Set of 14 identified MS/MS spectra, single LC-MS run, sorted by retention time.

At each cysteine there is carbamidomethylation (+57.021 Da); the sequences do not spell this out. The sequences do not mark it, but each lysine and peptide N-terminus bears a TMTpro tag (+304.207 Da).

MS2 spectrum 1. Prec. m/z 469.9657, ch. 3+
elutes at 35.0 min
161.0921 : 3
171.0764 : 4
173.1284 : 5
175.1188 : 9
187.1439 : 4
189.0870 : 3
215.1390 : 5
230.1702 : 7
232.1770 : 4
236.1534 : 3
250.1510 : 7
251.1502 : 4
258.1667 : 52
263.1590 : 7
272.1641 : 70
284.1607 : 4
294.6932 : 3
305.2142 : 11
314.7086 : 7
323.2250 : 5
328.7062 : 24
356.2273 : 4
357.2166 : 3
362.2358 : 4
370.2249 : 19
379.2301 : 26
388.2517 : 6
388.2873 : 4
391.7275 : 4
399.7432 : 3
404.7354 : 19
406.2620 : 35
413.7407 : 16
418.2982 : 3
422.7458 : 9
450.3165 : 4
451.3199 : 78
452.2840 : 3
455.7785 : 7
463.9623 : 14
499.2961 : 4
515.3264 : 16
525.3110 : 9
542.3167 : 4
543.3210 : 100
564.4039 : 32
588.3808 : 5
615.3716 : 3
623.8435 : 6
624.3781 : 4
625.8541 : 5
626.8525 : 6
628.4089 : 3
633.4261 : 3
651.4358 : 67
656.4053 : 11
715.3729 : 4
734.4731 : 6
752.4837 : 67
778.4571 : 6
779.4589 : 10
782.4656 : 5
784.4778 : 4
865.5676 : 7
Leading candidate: THLTSLK, 99%
Calculated monoisotopic mass: 1406.8742 Da | Protein: Translin (Tsn, Q62348) | Protein positions: 70-76 | Residues the ladder does not order: none
Fragment matches: 451.3199 y1 | 564.4039 y2 | 651.4358 y3 | 752.4837 y4 | 865.5676 y5 | 406.2620 b1 | 543.3210 b2 | 272.1641 b2(2+) | 656.4053 b3 | 328.7062 b3(2+) | 379.2301 b4(2+) | 422.7458 b5(2+) | 633.4261 y3-H2O | 734.4731 y4-H2O | 525.3110 b2-H2O | 263.1590 b2-H2O(2+) | 370.2249 b4-H2O(2+) | 413.7407 b5-H2O(2+) | 515.3264 a2 | 628.4089 a3 | 463.9623 precursor-H2O(3+) | 161.0921 int TS-CO | 171.0764 int TS-H2O | 187.1439 int LT-CO | 189.0870 int TS | 215.1390 int LT | 251.1502 int HL | 305.2142 whole tag

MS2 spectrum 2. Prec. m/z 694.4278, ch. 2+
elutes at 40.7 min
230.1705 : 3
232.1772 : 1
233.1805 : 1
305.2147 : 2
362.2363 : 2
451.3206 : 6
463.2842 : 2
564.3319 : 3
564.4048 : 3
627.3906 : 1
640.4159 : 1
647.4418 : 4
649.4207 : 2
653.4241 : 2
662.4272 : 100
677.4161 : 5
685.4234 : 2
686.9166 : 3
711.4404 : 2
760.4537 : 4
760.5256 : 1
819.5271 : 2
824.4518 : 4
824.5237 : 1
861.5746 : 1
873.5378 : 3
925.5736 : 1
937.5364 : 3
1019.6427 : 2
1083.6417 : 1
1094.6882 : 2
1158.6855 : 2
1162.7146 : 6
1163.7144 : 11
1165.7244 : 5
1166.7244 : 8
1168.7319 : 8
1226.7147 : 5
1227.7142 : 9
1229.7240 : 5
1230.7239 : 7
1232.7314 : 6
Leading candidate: GTTLM(ox)IK, 90%
Calculated monoisotopic mass: 1386.8402 Da | Protein: Trafficking protein particle complex subunit 5 (Trappc5, Q9CQA1) | Protein positions: 167-173 | Residues the ladder does not order: none
Fragment matches: 451.3206 y1 | 564.4048 y2 | 711.4404 y3 | 824.5237 y4 | 925.5736 y5 | 362.2363 b1 | 463.2842 b2 | 564.3319 b3 | 677.4161 b4 | 824.4518 b5 | 937.5364 b6 | 647.4418 y3-CH4SO | 760.5256 y4-CH4SO | 861.5746 y5-CH4SO | 760.4537 b5-CH4SO | 873.5378 b6-CH4SO | 649.4207 a4 | 662.4272 precursor-CH4SO(2+) | 685.4234 precursor-H2O(2+) | 305.2147 whole tag

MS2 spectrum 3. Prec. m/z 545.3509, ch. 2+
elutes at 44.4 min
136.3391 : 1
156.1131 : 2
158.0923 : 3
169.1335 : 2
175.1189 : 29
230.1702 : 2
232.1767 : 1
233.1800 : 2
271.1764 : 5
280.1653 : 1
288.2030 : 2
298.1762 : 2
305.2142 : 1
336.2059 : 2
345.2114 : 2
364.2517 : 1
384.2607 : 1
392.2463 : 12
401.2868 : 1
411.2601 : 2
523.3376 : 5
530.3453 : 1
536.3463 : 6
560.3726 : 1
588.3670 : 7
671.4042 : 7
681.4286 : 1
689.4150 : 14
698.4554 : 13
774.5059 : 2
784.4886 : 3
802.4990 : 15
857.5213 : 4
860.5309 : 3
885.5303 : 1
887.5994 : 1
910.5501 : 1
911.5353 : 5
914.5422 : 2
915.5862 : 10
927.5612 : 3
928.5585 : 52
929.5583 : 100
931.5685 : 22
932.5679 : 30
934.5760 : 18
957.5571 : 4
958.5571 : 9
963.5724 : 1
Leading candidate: SPVTLLR, 95%
Calculated monoisotopic mass: 1088.6878 Da | Residues the ladder does not order: P2-V3
Fragment matches: 175.1189 y1 | 288.2030 y2 | 401.2868 y3 | 698.4554 y6 | 392.2463 b1 | 588.3670 b3 | 689.4150 b4 | 802.4990 b5 | 915.5862 b6 | 158.0923 y1-NH3 | 271.1764 y2-NH3 | 384.2607 y3-NH3 | 681.4286 y6-NH3 | 671.4042 b4-H2O | 784.4886 b5-H2O | 364.2517 a1 | 560.3726 a3 | 774.5059 a5 | 536.3463 precursor-H2O(2+) | 280.1653 int PVT-H2O | 298.1762 int PVT | 411.2601 int PVTL | 305.2142 whole tag

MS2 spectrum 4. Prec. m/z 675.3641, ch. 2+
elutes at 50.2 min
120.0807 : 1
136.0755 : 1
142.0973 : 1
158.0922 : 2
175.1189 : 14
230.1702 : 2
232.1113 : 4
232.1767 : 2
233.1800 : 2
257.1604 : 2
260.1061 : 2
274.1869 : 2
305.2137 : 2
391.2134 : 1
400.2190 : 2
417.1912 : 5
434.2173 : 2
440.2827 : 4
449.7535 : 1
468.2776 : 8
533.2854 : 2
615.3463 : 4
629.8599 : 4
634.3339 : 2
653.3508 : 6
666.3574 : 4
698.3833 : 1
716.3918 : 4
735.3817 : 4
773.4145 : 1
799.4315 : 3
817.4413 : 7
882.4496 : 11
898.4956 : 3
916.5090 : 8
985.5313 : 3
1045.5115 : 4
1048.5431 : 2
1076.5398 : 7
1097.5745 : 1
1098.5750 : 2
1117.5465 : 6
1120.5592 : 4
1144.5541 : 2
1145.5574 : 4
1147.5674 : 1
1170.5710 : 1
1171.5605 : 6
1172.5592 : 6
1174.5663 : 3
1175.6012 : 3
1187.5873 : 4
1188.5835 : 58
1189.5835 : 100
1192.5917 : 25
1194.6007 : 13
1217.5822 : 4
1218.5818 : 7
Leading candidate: YFTTVCVR, 99%
Calculated monoisotopic mass: 1348.7134 Da | Protein: GTPase-activating protein and VPS9 domain-containing protein 1 (Gapvd1, Q6PAR5) | Protein positions: 1228-1235 | Residues the ladder does not order: none
Fragment matches: 175.1189 y1 | 274.1869 y2 | 434.2173 y3 | 533.2854 y4 | 634.3339 y5 | 735.3817 y6 | 882.4496 y7 | 468.2776 b1 | 615.3463 b2 | 716.3918 b3 | 817.4413 b4 | 916.5090 b5 | 1076.5398 b6 | 1175.6012 b7 | 158.0922 y1-NH3 | 257.1604 y2-NH3 | 417.1912 y3-NH3 | 698.3833 b3-H2O | 799.4315 b4-H2O | 898.4956 b5-H2O | 440.2827 a1 | 1048.5431 a6 | 666.3574 precursor-H2O(2+) | 120.0807 Imm-F | 136.0755 Imm-Y | 305.2137 whole tag

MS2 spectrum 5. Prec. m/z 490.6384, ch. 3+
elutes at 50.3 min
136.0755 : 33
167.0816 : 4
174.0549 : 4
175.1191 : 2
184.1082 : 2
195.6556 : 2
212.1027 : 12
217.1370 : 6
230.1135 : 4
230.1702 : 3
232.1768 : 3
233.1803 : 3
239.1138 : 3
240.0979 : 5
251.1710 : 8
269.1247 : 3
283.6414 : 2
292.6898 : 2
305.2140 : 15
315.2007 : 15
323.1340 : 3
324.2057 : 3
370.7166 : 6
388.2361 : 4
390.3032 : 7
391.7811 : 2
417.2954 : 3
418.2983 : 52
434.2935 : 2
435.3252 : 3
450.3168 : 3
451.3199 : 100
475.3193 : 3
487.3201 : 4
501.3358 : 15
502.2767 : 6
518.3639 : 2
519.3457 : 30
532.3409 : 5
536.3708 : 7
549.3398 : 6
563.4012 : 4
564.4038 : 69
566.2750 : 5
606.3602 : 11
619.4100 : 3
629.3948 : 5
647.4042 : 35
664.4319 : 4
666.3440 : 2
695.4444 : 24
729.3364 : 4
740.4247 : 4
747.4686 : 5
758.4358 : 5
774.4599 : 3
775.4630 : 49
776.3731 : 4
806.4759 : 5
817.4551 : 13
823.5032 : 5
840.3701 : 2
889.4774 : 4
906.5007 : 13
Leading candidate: LTQQMIK, 99%
Calculated monoisotopic mass: 1468.8933 Da | Protein: Rho-associated protein kinase 2 (Rock2, P70336) | Protein positions: 1077-1083 | Residues the ladder does not order: none
Fragment matches: 451.3199 y1 | 564.4038 y2 | 695.4444 y3 | 823.5032 y4 | 418.2983 b1 | 519.3457 b2 | 647.4042 b3 | 775.4630 b4 | 906.5007 b5 | 434.2935 y1-NH3 | 806.4759 y4-NH3 | 501.3358 b2-H2O | 629.3948 b3-H2O | 758.4358 b4-NH3 | 889.4774 b5-NH3 | 390.3032 a1 | 619.4100 a3 | 747.4686 a4 | 212.1027 int TQ-H2O | 230.1135 int TQ | 305.2140 whole tag

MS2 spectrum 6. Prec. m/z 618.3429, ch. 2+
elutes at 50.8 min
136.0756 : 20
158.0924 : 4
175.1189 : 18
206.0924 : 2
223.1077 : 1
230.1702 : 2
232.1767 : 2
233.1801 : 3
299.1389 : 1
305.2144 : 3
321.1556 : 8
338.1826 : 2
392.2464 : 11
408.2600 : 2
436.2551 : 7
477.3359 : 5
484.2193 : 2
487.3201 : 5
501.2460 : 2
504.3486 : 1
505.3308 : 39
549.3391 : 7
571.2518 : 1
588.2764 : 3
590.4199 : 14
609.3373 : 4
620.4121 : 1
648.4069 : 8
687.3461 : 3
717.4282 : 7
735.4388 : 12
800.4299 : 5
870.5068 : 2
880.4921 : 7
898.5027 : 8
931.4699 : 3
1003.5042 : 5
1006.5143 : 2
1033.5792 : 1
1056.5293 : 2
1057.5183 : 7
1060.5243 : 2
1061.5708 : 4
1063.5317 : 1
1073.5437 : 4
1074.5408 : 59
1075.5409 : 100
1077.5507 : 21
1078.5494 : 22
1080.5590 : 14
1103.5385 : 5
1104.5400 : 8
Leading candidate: MLVSYYR, 99%
Calculated monoisotopic mass: 1234.6705 Da | Protein: WASH complex subunit 5 (Washc5, Q8C2E7) | Protein positions: 165-171 | Residues the ladder does not order: none
Fragment matches: 175.1189 y1 | 338.1826 y2 | 501.2460 y3 | 588.2764 y4 | 687.3461 y5 | 800.4299 y6 | 436.2551 b1 | 549.3391 b2 | 648.4069 b3 | 735.4388 b4 | 898.5027 b5 | 1061.5708 b6 | 158.0924 y1-NH3 | 321.1556 y2-NH3 | 484.2193 y3-NH3 | 571.2518 y4-NH3 | 717.4282 b4-H2O | 880.4921 b5-H2O | 408.2600 a1 | 620.4121 a3 | 870.5068 a5 | 609.3373 precursor-H2O(2+) | 136.0756 Imm-Y | 305.2144 whole tag

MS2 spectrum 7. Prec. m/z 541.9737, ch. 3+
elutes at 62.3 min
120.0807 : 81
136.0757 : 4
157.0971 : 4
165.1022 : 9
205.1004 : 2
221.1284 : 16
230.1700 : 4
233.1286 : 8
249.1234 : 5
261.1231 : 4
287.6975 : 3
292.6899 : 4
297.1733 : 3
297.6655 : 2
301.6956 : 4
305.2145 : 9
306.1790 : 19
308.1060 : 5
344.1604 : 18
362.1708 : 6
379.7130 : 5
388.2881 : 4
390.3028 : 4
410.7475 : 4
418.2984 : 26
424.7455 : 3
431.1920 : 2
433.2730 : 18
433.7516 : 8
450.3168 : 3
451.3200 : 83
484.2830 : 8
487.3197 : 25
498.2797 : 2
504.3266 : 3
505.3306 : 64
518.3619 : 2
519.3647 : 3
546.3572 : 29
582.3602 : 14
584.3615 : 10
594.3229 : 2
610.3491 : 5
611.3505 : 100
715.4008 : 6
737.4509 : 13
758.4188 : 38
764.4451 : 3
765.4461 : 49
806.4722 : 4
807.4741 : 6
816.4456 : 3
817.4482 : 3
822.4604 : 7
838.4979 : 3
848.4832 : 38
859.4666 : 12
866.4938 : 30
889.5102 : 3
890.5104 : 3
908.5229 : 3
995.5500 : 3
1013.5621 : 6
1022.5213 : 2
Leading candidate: ISPYTFCK, 99%
Calculated monoisotopic mass: 1622.8987 Da | Protein: Guanylate cyclase soluble subunit beta-1 (Gucy1b1, O54865) | Protein positions: 208-215 | Residues the ladder does not order: none
Fragment matches: 451.3200 y1 | 611.3505 y2 | 306.1790 y2(2+) | 758.4188 y3 | 379.7130 y3(2+) | 859.4666 y4 | 1022.5213 y5 | 418.2984 b1 | 505.3306 b2 | 765.4461 b4 | 866.4938 b5 | 1013.5621 b6 | 594.3229 y2-NH3 | 297.6655 y2-NH3(2+) | 487.3197 b2-H2O | 848.4832 b5-H2O | 995.5500 b6-H2O | 390.3028 a1 | 737.4509 a4 | 838.4979 a5 | 221.1284 int TF-CO | 233.1286 int PY-CO | 249.1234 int TF | 261.1231 int PY | 308.1060 int FC | 344.1604 int PYT-H2O | 362.1708 int PYT | 120.0807 Imm-F | 136.0757 Imm-Y | 305.2145 whole tag

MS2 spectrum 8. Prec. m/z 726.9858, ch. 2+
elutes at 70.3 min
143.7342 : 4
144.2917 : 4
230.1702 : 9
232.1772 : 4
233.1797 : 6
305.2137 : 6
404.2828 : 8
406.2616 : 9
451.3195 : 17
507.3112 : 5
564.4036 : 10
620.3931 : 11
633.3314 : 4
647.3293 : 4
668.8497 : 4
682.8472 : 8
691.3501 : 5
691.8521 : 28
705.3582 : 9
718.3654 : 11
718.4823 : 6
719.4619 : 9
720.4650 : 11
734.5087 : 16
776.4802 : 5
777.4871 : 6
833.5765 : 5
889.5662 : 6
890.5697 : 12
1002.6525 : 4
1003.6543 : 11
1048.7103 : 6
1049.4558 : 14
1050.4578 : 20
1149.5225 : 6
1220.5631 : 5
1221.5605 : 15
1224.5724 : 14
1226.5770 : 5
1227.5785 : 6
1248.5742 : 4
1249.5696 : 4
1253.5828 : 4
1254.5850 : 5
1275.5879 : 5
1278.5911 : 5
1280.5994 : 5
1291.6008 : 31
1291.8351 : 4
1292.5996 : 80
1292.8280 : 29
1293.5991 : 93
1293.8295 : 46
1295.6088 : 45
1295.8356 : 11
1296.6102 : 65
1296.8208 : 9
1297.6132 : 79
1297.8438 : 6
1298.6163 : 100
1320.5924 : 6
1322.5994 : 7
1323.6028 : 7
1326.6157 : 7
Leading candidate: TTLVGIIK, 90%
Calculated monoisotopic mass: 1451.9572 Da | Protein: WASH complex subunit 5 (Washc5, Q8C2E7) | Protein positions: 692-699 | Residues the ladder does not order: none
Fragment matches: 451.3195 y1 | 564.4036 y2 | 734.5087 y4 | 833.5765 y5 | 406.2616 b1 | 507.3112 b2 | 620.3931 b3 | 719.4619 b4 | 776.4802 b5 | 889.5662 b6 | 1002.6525 b7 | 305.2137 whole tag

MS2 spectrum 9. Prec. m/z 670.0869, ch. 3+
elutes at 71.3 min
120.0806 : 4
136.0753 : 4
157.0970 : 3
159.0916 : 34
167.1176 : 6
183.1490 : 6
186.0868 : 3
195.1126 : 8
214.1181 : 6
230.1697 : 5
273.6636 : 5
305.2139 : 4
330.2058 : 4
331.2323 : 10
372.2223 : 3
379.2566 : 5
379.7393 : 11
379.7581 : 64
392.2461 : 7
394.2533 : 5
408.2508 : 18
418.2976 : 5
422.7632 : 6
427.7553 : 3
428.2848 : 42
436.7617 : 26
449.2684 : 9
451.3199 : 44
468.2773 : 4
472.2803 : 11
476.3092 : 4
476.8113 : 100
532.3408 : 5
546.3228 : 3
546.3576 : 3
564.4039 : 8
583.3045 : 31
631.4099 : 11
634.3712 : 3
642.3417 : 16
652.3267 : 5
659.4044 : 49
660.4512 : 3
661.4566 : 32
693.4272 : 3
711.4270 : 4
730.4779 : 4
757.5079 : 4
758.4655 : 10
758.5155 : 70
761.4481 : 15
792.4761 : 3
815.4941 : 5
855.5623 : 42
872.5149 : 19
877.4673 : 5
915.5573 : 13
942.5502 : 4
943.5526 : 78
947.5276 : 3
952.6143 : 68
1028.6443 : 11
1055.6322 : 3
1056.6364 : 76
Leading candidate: SGPIVGGALPPPPIK, 99%
Calculated monoisotopic mass: 2007.2378 Da | Protein: YTH domain-containing family protein 1 (Ythdf1, P59326) | Protein positions: 252-266 | Residues the ladder does not order: none
Fragment matches: 451.3199 y1 | 564.4039 y2 | 661.4566 y3 | 331.2323 y3(2+) | 758.5155 y4 | 379.7581 y4(2+) | 855.5623 y5 | 428.2848 y5(2+) | 952.6143 y6 | 476.8113 y6(2+) | 392.2461 b1 | 449.2684 b2 | 546.3228 b3 | 659.4044 b4 | 758.4655 b5 | 815.4941 b6 | 872.5149 b7 | 943.5526 b8 | 1056.6364 b9 | 631.4099 a4 | 730.4779 a5 | 915.5573 a8 | 1028.6443 a9 | 157.0970 int VG | 167.1176 int PP-CO | 186.0868 int GGA | 195.1126 int PP | 214.1181 int VGG | 305.2139 whole tag

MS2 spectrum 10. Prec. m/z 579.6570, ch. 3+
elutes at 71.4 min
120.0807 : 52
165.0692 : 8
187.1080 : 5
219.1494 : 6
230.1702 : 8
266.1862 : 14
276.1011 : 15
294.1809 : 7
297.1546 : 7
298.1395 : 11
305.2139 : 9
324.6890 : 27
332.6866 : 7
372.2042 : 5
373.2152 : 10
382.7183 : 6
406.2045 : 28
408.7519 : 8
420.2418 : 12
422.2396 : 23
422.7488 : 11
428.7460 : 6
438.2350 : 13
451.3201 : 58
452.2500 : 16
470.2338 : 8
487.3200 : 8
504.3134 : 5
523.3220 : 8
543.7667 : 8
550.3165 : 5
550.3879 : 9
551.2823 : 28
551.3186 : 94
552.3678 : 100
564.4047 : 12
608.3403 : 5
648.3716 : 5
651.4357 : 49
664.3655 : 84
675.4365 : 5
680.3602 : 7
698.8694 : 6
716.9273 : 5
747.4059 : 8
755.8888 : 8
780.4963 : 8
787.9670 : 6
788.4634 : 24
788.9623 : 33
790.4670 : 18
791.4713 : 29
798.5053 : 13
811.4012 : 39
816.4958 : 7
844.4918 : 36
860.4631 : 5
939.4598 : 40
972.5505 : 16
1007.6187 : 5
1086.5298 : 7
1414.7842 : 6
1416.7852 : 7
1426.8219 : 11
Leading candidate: DMLM(ox)QFVTK, 99%
Calculated monoisotopic mass: 1735.9498 Da | Protein: Dynamin-1 (Dnm1, P39053) | Protein positions: 158-166 | Residues the ladder does not order: none
Fragment matches: 451.3201 y1 | 552.3678 y2 | 651.4357 y3 | 798.5053 y4 | 420.2418 b1 | 551.2823 b2 | 664.3655 b3 | 811.4012 b4 | 939.4598 b5 | 1086.5298 b6 | 780.4963 y4-H2O | 747.4059 b4-CH4SO | 276.1011 int M(ox)Q | 120.0807 Imm-F | 305.2139 whole tag

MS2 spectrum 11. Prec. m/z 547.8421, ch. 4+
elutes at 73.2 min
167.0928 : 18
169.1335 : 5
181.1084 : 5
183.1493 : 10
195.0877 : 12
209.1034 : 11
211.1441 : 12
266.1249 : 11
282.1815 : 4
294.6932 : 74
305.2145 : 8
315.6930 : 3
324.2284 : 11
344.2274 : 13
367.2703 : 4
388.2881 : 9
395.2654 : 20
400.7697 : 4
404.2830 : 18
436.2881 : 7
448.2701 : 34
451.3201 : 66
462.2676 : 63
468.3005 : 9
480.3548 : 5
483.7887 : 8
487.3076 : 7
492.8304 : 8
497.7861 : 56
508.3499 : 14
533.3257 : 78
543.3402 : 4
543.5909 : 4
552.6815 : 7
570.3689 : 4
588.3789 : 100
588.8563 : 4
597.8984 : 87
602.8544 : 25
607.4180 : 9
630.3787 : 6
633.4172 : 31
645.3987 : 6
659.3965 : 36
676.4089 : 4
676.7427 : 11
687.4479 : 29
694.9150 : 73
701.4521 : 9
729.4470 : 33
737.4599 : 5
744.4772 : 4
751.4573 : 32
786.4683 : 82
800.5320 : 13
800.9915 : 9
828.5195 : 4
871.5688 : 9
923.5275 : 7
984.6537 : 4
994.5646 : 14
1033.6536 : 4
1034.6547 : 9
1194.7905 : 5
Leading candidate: VEPVGHAPLLALVHK, 99%
Calculated monoisotopic mass: 2187.3389 Da | Protein: E3 ubiquitin-protein ligase TRIP12 (Trip12, G5E870) | Protein positions: 1240-1254 | Residues the ladder does not order: P8-L9
Fragment matches: 451.3201 y1 | 588.3789 y2 | 294.6932 y2(2+) | 687.4479 y3 | 344.2274 y3(2+) | 800.5320 y4 | 400.7697 y4(2+) | 871.5688 y5 | 436.2881 y5(2+) | 984.6537 y6 | 492.8304 y6(2+) | 1194.7905 y8 | 597.8984 y8(2+) | 633.4172 y9(2+) | 468.3005 y10(3+) | 487.3076 y11(3+) | 828.5195 y13(2+) | 552.6815 y13(3+) | 404.2830 b1 | 533.3257 b2 | 630.3787 b3 | 729.4470 b4 | 786.4683 b5 | 923.5275 b6 | 462.2676 b6(2+) | 994.5646 b7 | 497.7861 b7(2+) | 602.8544 b9(2+) | 659.3965 b10(2+) | 694.9150 b11(2+) | 751.4573 b12(2+) | 800.9915 b13(2+) | 570.3689 y2-H2O | 701.4521 a4 | 543.3402 precursor-H2O(4+) | 543.5909 precursor-NH3(4+) | 167.0928 int GH-CO | 181.1084 int HA-CO | 183.1493 int PL-CO | 195.0877 int GH | 209.1034 int HA | 211.1441 int PL | 266.1249 int GHA | 282.1815 int APL | 324.2284 int PLL | 395.2654 int APLL | 508.3499 int PLLAL | 607.4180 int PLLALV | 305.2145 whole tag

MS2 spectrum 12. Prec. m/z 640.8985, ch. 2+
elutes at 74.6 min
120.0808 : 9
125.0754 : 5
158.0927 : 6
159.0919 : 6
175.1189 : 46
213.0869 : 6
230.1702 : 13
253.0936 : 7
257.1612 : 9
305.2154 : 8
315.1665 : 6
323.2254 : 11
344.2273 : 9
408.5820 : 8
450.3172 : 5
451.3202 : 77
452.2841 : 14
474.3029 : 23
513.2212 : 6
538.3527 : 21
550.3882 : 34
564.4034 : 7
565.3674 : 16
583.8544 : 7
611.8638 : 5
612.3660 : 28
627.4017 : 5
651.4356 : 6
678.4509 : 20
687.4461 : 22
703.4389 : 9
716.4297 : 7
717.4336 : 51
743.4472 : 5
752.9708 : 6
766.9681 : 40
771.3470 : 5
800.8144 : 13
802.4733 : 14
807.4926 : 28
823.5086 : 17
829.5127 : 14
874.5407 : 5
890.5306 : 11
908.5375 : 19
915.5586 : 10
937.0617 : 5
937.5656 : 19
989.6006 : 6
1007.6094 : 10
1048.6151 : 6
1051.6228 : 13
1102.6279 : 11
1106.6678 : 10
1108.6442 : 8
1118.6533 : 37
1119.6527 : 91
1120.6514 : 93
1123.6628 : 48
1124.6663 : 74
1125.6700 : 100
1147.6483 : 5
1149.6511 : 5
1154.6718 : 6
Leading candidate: FLLETVVR, 99%
Calculated monoisotopic mass: 1279.7825 Da | Protein: Rab GTPase-activating protein 1-like (Rabgap1l, A6H6A9) | Protein positions: 408-415 | Residues the ladder does not order: none
Fragment matches: 175.1189 y1 | 474.3029 y4 | 716.4297 y6 | 829.5127 y7 | 452.2841 b1 | 565.3674 b2 | 678.4509 b3 | 807.4926 b4 | 908.5375 b5 | 1007.6094 b6 | 1106.6678 b7 | 158.0927 y1-NH3 | 257.1612 y2-NH3 | 890.5306 b5-H2O | 989.6006 b6-H2O | 120.0808 Imm-F | 305.2154 whole tag

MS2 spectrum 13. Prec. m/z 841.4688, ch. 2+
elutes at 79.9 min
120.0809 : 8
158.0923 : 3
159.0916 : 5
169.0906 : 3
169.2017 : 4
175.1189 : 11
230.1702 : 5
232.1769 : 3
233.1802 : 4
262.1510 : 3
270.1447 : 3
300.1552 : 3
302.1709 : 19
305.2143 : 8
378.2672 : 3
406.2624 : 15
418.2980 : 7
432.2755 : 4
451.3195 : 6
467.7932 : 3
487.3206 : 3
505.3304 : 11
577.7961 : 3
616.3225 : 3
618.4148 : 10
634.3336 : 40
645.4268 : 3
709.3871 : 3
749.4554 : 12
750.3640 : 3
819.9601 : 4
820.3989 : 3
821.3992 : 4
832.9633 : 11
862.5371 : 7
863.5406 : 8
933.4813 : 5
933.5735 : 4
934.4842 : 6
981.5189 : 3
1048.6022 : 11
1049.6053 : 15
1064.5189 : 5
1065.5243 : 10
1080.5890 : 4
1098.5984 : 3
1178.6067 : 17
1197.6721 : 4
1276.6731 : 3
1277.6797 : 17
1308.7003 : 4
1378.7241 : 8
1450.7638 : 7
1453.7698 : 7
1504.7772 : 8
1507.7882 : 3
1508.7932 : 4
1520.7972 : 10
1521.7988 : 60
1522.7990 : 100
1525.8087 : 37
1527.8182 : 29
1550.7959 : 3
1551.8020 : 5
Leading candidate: TVLMLADQMISR, 99%
Calculated monoisotopic mass: 1680.9227 Da | Protein: Casein kinase I isoform alpha (Csnk1a1, Q8BK63) | Protein positions: 112-123 | Residues the ladder does not order: Q8-I10
Fragment matches: 175.1189 y1 | 262.1510 y2 | 634.3336 y5 | 820.3989 y7 | 933.4813 y8 | 1064.5189 y9 | 1276.6731 y11 | 406.2624 b1 | 505.3304 b2 | 618.4148 b3 | 749.4554 b4 | 862.5371 b5 | 933.5735 b6 | 1048.6022 b7 | 158.0923 y1-NH3 | 616.3225 y5-H2O | 487.3206 b2-H2O | 378.2672 a1 | 300.1552 int LAD | 305.2143 whole tag

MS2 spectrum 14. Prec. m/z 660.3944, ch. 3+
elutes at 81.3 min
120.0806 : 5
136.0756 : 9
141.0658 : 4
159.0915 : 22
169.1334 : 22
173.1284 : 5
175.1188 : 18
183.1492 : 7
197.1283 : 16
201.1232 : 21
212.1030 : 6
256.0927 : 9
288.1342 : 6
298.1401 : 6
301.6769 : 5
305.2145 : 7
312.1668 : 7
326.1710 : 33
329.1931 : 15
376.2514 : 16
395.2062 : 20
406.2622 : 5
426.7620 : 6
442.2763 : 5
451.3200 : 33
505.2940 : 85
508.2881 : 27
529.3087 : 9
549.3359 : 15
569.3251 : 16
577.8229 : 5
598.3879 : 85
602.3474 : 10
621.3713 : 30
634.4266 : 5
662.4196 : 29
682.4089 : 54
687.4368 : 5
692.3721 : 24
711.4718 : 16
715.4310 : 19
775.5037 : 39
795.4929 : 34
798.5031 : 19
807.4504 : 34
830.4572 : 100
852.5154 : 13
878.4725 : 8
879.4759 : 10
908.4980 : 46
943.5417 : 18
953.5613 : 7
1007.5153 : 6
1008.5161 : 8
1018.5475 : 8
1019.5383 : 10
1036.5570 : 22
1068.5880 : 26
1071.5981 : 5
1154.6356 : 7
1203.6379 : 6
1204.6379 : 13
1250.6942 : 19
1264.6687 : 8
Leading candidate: TYLLGTDLSIFK, 99%
Calculated monoisotopic mass: 1978.1636 Da | Protein: Syndetin (Vps50, Q8CI71) | Protein positions: 397-408 | Residues the ladder does not order: none
Fragment matches: 451.3200 y1 | 598.3879 y2 | 711.4718 y3 | 798.5031 y4 | 406.2622 b1 | 569.3251 b2 | 682.4089 b3 | 795.4929 b4 | 852.5154 b5 | 953.5613 b6 | 1068.5880 b7 | 505.2940 y6-NH3(2+) | 1250.6942 b9-H2O | 120.0806 Imm-F | 136.0756 Imm-Y | 305.2145 whole tag

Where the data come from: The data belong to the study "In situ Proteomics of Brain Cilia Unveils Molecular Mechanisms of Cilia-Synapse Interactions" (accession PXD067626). Sample source (organism): Mus musculus. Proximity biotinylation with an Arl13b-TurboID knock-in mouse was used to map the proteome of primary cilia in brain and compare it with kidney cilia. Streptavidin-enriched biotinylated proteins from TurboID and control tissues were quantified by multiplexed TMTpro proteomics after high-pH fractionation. The sample: extract: streptavidin-enriched biotinylated proteins; fraction: fraction 10. Peptides were produced with trypsin as the protease. The experiment used HCD for fragmentation.